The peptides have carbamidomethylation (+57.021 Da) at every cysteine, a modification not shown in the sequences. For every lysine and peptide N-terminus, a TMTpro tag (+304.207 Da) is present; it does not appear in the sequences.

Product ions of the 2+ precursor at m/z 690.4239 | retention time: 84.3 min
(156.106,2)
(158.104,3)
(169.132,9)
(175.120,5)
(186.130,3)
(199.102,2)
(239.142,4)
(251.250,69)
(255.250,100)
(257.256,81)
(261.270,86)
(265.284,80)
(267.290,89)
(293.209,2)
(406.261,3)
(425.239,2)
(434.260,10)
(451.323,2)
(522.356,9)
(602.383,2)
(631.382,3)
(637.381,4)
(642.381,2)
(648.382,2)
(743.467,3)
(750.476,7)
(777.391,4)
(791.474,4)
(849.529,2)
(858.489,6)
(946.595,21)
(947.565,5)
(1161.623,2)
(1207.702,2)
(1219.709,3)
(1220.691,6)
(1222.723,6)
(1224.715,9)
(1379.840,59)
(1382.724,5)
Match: EPVLDAK 0.90
Monoisotopic mass: 1378.8317 Da; Error: +1.1 ppm; Matched intensity: 18%; Observed mass: 1378.833 Da; Order not shown by the fragments: none
Assignments:
a1: 406.261
b1: 434.260
y1: 451.323
y2: 522.356
a3: 602.383
y3: 637.381
b4: 743.467
y4: 750.476
y5: 849.529
b5: 858.489
y6: 946.595
p: 1379.840

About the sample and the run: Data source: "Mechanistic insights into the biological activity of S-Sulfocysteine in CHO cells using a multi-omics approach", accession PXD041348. Sample origin: Cricetulus griseus. Enzyme: trypsin. Instrument = timsTOF Pro.